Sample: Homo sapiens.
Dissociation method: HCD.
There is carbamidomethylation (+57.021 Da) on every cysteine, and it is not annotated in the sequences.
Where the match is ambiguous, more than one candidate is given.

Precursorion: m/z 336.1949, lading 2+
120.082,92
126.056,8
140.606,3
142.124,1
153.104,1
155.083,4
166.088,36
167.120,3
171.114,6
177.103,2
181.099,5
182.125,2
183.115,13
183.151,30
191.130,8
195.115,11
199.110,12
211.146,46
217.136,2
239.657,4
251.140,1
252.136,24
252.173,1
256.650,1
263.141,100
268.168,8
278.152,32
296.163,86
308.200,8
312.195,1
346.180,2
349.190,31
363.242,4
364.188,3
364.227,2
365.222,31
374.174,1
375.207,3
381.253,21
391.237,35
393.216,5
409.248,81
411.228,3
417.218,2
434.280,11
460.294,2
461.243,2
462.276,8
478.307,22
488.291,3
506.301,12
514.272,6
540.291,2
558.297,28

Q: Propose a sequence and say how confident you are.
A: IPPTPF (fairly high)

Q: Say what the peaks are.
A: 120.082 (imm(F)), 166.088 (y1), 167.120 (PP-CO internal), 171.114 (PT-CO internal), 181.099 (PT-H2O internal), 183.151 (a2), 195.115 (PP internal), 199.110 (PT internal), 211.146 (b2), 263.141 (y2), 278.152 (PPT-H2O internal), 296.163 (PPT internal), 308.200 (b3), 346.180 (y3-H2O), 364.188 (y3), 381.253 (a4), 391.237 (b4-H2O), 393.216 (PPTP internal), 409.248 (b4), 461.243 (y4), 478.307 (a5), 488.291 (b5-H2O), 506.301 (b5), 540.291 (y5-H2O), 558.297 (y5)